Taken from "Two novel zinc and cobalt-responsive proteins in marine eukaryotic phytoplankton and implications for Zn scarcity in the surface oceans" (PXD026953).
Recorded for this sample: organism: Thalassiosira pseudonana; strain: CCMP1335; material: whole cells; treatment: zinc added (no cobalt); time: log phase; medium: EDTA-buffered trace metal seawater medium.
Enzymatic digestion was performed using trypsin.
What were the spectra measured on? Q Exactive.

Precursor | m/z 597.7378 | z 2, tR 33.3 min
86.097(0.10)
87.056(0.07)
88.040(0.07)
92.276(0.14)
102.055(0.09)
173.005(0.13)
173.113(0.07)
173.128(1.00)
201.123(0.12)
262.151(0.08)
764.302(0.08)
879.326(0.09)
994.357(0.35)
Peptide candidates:
  SLDDEDDETR (strong)
Molecular formula: C45H71N13O25 | Theoretical neutral mass: 1193.4684 Da | Mass error: -6.2 ppm | Bond coverage: 3 of 9 | Protein: Coatomer subunit gamma (COP4, B8CB37)
Assigned peaks: 764.302 -> y6 | 879.326 -> y7 +D | 994.357 -> y8 +D | 201.123 -> b2 +SL | 173.128 -> a2 | 86.097 -> imm(L/I) | 88.040 -> imm(D) | 102.055 -> imm(E)